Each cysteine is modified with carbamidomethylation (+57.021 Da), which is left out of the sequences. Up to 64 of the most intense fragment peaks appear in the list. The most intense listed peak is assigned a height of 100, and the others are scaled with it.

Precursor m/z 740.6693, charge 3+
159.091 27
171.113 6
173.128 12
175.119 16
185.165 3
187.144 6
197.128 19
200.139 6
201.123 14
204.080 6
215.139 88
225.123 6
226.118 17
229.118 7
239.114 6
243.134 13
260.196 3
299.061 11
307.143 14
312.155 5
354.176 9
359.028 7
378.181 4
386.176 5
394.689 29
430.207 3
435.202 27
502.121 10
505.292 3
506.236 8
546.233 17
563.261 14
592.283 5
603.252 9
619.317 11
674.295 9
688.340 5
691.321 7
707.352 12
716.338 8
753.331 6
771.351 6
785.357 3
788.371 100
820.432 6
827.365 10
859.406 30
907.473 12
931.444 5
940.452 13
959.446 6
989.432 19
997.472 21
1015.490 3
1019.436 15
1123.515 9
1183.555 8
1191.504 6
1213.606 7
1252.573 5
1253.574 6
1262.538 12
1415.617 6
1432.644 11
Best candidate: EISGYTHGIGWCAPQQGACK - secure
Elemental formula: C95H142N28O30S2
Monoisotopic mass: 2218.9888 Da
Error: -1.2 ppm
Intensity explained: 57%
Neutral mass: 2218.986 Da
Fragment annotation:
307.14	y2
378.18	y3
435.20	y4
563.26	y5
691.32	y6
859.41	y8
430.21	y8²⁺
1019.44	y9
1262.54	y11
785.36	y14²⁺
989.43	y18²⁺
243.13	b2
1015.49	b10
1432.64	b13
546.23	y5-NH3
674.30	y6-NH3
771.35	y7-NH3
386.18	y7-NH3²⁺
1415.62	y13-NH3
225.12	b2-H2O
312.16	b3-H2O
827.37	b8-H2O
940.45	b9-H2O
997.47	b10-H2O
1183.56	b11-H2O
592.28	b11-H2O²⁺
215.14	a2
171.11	internal-GI
173.13	internal-IS-CO
201.12	internal-IS
226.12	internal-PQ
239.11	internal-TH
354.18	internal-PQQ
159.09	Imm-W

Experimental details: Proteolysis: trypsin. The measurements were made on Q Exactive HF.